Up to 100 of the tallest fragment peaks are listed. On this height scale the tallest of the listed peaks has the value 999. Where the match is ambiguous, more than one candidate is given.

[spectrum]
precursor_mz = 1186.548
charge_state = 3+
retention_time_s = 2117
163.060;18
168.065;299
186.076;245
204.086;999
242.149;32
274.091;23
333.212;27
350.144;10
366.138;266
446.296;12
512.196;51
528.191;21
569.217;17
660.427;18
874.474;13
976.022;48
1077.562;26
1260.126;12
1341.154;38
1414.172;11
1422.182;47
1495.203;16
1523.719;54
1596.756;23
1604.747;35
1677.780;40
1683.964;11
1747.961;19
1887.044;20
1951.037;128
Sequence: LQLSNGN[Glycan:HexNAc5Hex4Fuc1]M[Oxidation]TLTLLSVK
Estimated confidence: probable
Elemental formula: C145H249N25O74S
Calculated monoisotopic mass: 3556.6210 Da
Share of listed intensity explained: 85%
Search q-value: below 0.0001
Observed mass: 3556.622 Da
Order not shown by the fragments: L1-Q2, L3-L10, T11-L12, S14-K16
Fragment matches: 333.212 y3, 446.296 y4, 660.427 y6, 242.149 b2, 168.065 ox HexNAc-2H2O, 186.076 ox HexNAc-H2O, 204.086 ox HexNAc, 366.138 ox HexHexNAc, 512.196 ox HexHexNAcFuc, 528.191 ox Hex2HexNAc, 874.474 Y0^2+, 976.022 Y1^2+, 1077.562 Y2^2+, 1747.961 Y0, 1951.037 Y1

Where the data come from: Proteolytic enzyme: trypsin. The peptide ions were fragmented by HCD.